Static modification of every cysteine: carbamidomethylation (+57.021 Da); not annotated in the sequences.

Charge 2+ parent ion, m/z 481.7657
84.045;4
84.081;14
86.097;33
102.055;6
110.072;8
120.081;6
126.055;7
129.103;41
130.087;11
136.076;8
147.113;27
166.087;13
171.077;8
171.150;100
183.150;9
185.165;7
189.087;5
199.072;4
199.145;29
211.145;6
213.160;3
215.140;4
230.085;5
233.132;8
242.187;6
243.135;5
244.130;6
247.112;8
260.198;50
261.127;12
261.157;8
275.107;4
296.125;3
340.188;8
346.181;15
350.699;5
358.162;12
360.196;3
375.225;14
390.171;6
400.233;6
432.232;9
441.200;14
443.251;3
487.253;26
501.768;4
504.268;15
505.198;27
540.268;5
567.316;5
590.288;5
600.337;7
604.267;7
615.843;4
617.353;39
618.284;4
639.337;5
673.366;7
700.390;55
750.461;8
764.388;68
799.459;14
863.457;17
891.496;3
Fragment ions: y1 +K at 147.11, y2 +I at 260.20, y3 +D at 375.23, y4 +E at 504.27, y5 +L at 617.35, y6 +M(+15.99) at 764.39, y7 +V at 863.46, y7^2 at 432.23, b2 +VV at 199.15, b3 +M(+15.99) at 346.18, y1-18 at 129.10, y1-17 at 130.09, y2-18 at 242.19, y6-64 at 700.39, y7-64 at 799.46, y7-64^2 at 400.23, b6-64 at 639.34, a2 at 171.15, internal-LE-28 at 215.14, internal-M(+15.99)L-28 at 233.13, internal-LE at 243.14, internal-VM(+15.99) at 247.11, internal-M(+15.99)L at 261.13, internal-LED at 358.16, internal-VM(+15.99)L at 360.20, internal-M(+15.99)LE at 390.17, internal-M(+15.99)LED at 505.20, immonium E-18 at 84.05, immonium K-17 at 84.08, immonium L/I at 86.10, immonium E at 102.06
What it could be:
#1 VVM(+15.99)LEDIK (confidence 0.99)
PTMs: oxidation on M3; Formula: C42H75N9O14S; Theoretical neutral mass: 961.5154 Da; Explained intensity: 75%; Order not shown by the fragments: none

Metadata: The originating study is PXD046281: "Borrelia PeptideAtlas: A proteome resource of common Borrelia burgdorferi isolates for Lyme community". Sample source (organism): Borreliella burgdorferi. Conditions of this sample: run type: fraction series; strain: B31-5A4; extract: total proteome, high pH reversed-phase fractionation; fraction: fraction 13.